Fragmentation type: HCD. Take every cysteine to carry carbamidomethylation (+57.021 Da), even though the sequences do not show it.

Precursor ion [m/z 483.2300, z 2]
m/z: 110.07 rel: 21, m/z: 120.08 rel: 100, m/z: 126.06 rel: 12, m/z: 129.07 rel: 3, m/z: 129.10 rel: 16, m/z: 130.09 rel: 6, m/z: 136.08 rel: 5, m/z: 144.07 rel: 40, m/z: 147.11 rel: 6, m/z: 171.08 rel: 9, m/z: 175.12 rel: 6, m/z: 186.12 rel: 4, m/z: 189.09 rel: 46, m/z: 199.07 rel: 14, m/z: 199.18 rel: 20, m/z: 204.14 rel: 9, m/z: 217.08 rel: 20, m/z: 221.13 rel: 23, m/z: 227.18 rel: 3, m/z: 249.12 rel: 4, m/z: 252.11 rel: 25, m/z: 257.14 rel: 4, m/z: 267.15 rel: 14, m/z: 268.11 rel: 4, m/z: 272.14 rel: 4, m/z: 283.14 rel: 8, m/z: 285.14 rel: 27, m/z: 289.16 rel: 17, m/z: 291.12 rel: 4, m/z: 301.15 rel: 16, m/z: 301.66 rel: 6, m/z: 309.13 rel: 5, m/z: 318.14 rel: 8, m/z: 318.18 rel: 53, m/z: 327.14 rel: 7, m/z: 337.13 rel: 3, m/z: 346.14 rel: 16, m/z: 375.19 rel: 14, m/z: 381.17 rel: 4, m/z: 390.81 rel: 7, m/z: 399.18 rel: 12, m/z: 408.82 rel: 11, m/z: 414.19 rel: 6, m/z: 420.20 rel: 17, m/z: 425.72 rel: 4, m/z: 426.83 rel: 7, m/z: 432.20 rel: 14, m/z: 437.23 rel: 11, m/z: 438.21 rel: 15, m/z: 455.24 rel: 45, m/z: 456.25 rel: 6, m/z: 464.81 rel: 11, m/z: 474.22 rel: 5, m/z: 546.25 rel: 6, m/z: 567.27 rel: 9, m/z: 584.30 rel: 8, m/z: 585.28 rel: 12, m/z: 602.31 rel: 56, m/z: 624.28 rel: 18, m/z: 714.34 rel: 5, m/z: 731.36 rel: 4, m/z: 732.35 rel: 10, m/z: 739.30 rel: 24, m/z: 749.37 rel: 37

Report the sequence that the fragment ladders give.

Precursor m/z 483.2300 at 2+ works out to 964.445 Da neutral mass.

The y ladder begins at 19.018 (water plus a proton) and is read from the C-terminus:
y1 147.11: +128.09 = K
y2 204.14: +57.03 = G
y3 318.18: +114.04 = N
y4 455.24: +137.06 = H
y5 602.31: +147.07 = F
y6 749.37: +147.06 = F
Intact peptide (MH+) less the final y ion: 216.08 = perhaps D + T, or E + S (order unknown)

What the steps support is {216.08}FFHNGK; they leave the rest open.

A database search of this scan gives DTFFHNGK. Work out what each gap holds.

216.08: DT, 216.075 by calculation
Peptide mass: 964.440 Da (calculated).

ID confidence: very strong
Peaks accounted for: immonium H at 110.07, immonium F at 120.08, y1-18 at 129.10, y1-17 at 130.09, y1 at 147.11, y2-18 at 186.12, a2 at 189.09, b2-18 at 199.07, y2 at 204.14, b2 at 217.08, int. TF-28 at 221.13, int. TF at 249.12, int. HN at 252.11, int. FH-28 at 257.14, int. FH at 285.14, y3-17 at 301.15, y5^2+ at 301.66, int. HNG at 309.13, y3 at 318.18, b3-18 at 346.14, y6^2+ at 375.19, int. FHN at 399.18, y7^2+ at 425.72, int. FFH at 432.20, y4-18 at 437.23, y4-17 at 438.21, y4 at 455.24, int. FFHN at 546.25, y5-17 at 585.28, y5 at 602.31, y6-17 at 732.35, y6 at 749.37